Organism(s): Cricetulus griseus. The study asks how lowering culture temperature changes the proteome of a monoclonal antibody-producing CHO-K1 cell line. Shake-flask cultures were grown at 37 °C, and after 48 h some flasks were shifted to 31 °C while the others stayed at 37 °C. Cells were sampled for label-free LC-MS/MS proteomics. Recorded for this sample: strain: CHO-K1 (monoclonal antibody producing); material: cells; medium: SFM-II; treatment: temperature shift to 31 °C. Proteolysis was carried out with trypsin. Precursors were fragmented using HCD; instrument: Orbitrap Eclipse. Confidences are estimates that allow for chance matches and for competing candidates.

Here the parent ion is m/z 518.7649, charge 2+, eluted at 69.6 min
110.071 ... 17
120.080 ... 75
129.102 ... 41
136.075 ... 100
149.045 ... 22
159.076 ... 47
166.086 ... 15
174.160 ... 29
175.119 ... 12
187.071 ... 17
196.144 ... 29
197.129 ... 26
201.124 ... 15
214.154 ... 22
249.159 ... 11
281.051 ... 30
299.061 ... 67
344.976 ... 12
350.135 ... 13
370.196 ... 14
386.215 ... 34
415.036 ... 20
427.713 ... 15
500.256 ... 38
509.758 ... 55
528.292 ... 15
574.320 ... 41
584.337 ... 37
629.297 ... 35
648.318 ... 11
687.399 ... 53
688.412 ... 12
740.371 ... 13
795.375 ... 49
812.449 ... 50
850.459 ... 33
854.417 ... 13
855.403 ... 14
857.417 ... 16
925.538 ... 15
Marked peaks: 129.102 y1-18 | 136.075 immonium Y | 159.076 a2 | 187.071 b2 | 201.124 y2-17 | 350.135 b3 | 574.320 y5 | 687.399 y6 | 850.459 y7
Shortlist:
* DAYLQDLAK (prob. 0.90)
Mods: none
Matched intensity: 30%
Cleavages seen: 3 of 8
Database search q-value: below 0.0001
Measured neutral mass: 1035.515 Da
Looks chimeric with: KGVEGLIDIENPNR (3+, m/z 518.61): 175.119 y1 | 386.215 y3 | 500.256 y4 | 584.337 b6 | 629.297 y5 | 812.449 b8 | 857.417 y7 | 925.538 b9